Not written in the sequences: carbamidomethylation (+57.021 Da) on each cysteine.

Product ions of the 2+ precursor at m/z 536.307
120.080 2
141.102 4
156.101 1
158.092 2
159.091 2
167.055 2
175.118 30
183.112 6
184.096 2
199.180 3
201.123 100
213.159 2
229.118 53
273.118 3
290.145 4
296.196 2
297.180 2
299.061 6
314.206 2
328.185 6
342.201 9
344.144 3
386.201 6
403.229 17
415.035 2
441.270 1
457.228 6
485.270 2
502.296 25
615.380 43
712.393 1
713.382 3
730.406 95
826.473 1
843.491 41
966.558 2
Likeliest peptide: DLIDLVLDR, 99%
Molecular formula: C47H82N12O16
Theoretical neutral mass: 1070.5972 Da
Cleavages seen: 7 of 8
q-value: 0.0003
Protein: Tubulin alpha chain (LOC116288695, A0A6P8H7A4)
Residues: 113-121
Assignments: 175.118 = y1 | 290.145 = y2 | 403.229 = y3 | 502.296 = y4 | 615.380 = y5 | 730.406 = y6 | 843.491 = y7 | 229.118 = b2 | 342.201 = b3 | 457.228 = b4 | 158.092 = y1-NH3 | 273.118 = y2-NH3 | 386.201 = y3-NH3 | 485.270 = y4-NH3 | 712.393 = y6-H2O | 713.382 = y6-NH3 | 201.123 = a2 | 314.206 = a3 | 213.159 = int LV | 328.185 = int DLV | 441.270 = int IDLV

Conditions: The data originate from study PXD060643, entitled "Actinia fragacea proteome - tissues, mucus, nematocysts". Taxonomy: Actinia fragacea. Conditions of this sample: material: nematocysts; extract: SDT buffer protein extract, trypsin digest. The peptides result from digestion with trypsin. Acquisition was done on Q Exactive HF.